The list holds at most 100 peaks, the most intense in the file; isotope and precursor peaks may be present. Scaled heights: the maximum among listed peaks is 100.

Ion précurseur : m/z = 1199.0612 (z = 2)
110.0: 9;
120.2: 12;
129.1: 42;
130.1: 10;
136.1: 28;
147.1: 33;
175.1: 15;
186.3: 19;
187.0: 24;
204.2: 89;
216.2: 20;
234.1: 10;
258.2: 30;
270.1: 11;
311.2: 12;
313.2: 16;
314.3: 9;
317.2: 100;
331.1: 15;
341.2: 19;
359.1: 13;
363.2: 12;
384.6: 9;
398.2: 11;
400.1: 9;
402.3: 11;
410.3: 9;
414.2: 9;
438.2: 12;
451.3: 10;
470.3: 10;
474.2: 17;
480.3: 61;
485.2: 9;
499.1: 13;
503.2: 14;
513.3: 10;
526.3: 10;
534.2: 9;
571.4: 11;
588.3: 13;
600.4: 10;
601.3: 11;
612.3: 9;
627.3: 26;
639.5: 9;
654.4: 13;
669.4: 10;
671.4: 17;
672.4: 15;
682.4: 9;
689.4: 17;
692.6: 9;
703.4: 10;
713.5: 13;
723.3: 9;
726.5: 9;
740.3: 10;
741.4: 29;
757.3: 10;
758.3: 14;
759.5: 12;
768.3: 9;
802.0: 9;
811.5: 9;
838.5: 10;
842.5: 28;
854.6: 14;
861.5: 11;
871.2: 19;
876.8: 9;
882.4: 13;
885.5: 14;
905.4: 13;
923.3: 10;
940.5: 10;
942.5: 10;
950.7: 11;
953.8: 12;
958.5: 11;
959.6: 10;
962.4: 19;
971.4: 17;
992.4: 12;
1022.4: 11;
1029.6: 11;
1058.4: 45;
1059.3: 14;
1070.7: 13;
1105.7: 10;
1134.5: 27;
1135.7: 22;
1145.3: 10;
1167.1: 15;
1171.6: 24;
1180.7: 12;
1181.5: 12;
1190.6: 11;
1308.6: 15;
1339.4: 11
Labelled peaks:
y(1)	147.1
y(2)	204.2
y(3)	317.2
y(4)	480.3
y(5)	627.3
y(6)	741.4
y(7)	842.5
y(8)	971.4
y(9)	1058.4
y(10)	1171.6
y(11)	1308.6
y(14)^2	811.5
y(16)^2	905.4
y(19)^2	1070.7
b(2)	187.0
b(3)	258.2
b(4)	359.1
b(5)	474.2
b(6)	588.3
b(7)	689.4
y(1)-H2O	129.1
b(4)-H2O	341.2
b(8)-H2O	758.3
b(10)-H2O	942.5
a(4)	331.1
imm. H	110.0
imm. F	120.2
imm. Y	136.1
y(9) isotope	1059.3
Best match: ADATDNTSLAEHLSETNFYLGK
Probability: 0.99
Modified residues: none | Molecular formula: C103H157N27O39 | Mass error: -2.2 ppm | Bond coverage: 18 of 21 | Order not fixed by the main ion series: A1-D2, L9-E11

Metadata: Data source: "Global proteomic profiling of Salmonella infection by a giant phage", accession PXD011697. Experimental condition: organism: Salmonella enterica serovar Typhimurium; material: cells; medium: M9CA medium with glucose. Peptides were produced with trypsin as the protease. MS/MS acquired on Orbitrap Fusion Lumos. Fragment tolerance: 0.5 m/z.